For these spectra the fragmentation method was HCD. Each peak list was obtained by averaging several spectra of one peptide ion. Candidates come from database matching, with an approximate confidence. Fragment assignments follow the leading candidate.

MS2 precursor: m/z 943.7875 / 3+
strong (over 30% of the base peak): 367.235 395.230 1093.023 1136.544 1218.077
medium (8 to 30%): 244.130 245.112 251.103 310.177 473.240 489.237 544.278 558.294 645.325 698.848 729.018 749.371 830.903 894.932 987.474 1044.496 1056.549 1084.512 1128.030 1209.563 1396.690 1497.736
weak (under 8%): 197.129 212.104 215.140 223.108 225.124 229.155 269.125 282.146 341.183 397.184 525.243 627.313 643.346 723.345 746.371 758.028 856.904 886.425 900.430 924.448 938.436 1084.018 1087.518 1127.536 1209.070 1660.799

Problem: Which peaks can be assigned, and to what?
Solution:
a2: 197.129
internal PN: 212.104
internal YS-CO: 223.108
b2: 225.124
internal YS: 251.103
internal PNG: 269.125
b3: 282.146
y2: 310.177
a4: 367.235
b4: 395.230
internal PNGQ: 397.184
y3: 473.240
internal PNGQQ: 525.243
y4: 544.278
b5: 558.294
b6-H2O: 627.313
y5: 643.346
b6: 645.325
y11(2+): 698.848
y12(2+): 749.371
y13(2+): 830.903
y14-NH3(2+): 886.425
y14(2+): 894.932
y16(2+): 987.474
y17(2+): 1044.496
y8: 1056.549
y18-H2O(2+): 1084.018
y18-NH3(2+): 1084.512
y18(2+): 1093.023
y19-H2O(2+): 1127.536
y19-NH3(2+): 1128.030
y19(2+): 1136.544
y20-H2O(2+): 1209.070
y20-NH3(2+): 1209.563
y20(2+): 1218.077
y11: 1396.690
y12: 1497.736
y13: 1660.799

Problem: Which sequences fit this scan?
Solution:
#1 Q[Gln->pyro-Glu]IGIYSPNGQQYTPQDREQVAYYK (secure)

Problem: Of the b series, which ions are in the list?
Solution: b2, b3, b4, b5 and b6.

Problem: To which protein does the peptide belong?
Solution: Pyruvate dehydrogenase E1 component (aceE, P0AFG8), residues 535 to 558.